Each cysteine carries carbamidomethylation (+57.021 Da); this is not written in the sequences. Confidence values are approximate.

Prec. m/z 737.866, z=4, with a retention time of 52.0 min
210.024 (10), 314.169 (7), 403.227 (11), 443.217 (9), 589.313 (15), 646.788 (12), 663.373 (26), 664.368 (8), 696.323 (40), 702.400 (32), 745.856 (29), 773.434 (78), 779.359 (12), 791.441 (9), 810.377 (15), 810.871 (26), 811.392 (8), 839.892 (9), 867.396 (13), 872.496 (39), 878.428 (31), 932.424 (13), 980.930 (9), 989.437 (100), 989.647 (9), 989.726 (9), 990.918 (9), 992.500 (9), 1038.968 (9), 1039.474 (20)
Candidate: RYEAYGWHTQVVEGGEDVVAIEEAIK
P(correct): 0.90
Modifications: none | Bond coverage: 10 of 25 | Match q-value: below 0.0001 | From protein: Transketolase (RAM_14275, A0A9R0NVE1) | Taxon: Amycolatopsis mediterranei | Stretches of unproven order: R1-Q10, E16-D17, E22-K26
Ion assignments:
314.169: int. DVV
589.313: y(5)+
646.788: b(10)++
696.323: b(11)++
702.400: y(6)+
745.856: b(12)++
773.434: y(7)+
810.377: b(13)++
867.396: b(15)++
872.496: y(8)+
980.930: b(17)-NH3++
989.437: b(17)++
1038.968: b(18)++
1039.474: b(18)++ 13C

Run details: The biological material was derived from Amycolatopsis mediterranei S699. Sample conditions: material: cells. Peptides were generated by digestion with trypsin. The mass spectrometer was Q Exactive.